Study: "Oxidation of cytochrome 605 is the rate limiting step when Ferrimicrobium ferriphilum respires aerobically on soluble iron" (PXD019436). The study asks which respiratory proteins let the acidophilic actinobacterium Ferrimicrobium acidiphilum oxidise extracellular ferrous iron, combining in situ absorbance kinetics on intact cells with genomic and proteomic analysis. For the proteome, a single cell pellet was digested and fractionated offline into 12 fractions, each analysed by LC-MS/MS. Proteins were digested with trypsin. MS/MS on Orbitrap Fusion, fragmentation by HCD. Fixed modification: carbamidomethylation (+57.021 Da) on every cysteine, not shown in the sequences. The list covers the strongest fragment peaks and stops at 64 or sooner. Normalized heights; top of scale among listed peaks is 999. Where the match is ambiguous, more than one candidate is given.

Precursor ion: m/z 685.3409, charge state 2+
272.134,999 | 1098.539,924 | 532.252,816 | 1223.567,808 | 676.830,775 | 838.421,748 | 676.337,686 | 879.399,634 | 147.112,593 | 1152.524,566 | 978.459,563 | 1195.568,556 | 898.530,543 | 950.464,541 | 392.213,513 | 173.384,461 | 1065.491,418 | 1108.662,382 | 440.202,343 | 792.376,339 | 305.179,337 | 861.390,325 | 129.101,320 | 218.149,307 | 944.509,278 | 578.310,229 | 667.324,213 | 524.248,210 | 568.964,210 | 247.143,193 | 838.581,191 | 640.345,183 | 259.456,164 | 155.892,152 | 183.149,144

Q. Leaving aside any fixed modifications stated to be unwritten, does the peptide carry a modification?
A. Nope.

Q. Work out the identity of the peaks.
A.
* 129.101 = y1-H2O
* 147.112 = y1
* 218.149 = y2
* 272.134 = b2
* 305.179 = y3
* 392.213 = y4
* 440.202 = b7^2
* 524.248 = b9-H2O^2
* 532.252 = b4
* 578.310 = y6
* 676.337 = parent-H2O^2
* 676.830 = parent-NH3^2
* 792.376 = b6
* 838.421 = y8
* 861.390 = b7-H2O
* 879.399 = b7
* 950.464 = a8
* 978.459 = b8
* 1065.491 = b9
* 1098.539 = y10
* 1152.524 = b10
* 1195.568 = y11-H2O
* 1223.567 = b11

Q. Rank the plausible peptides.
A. RDPYPYSVSSAK
Assignment confidence: 0.99

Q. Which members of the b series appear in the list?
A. b2, b4, b6, b7, b8, b9, b10 and b11.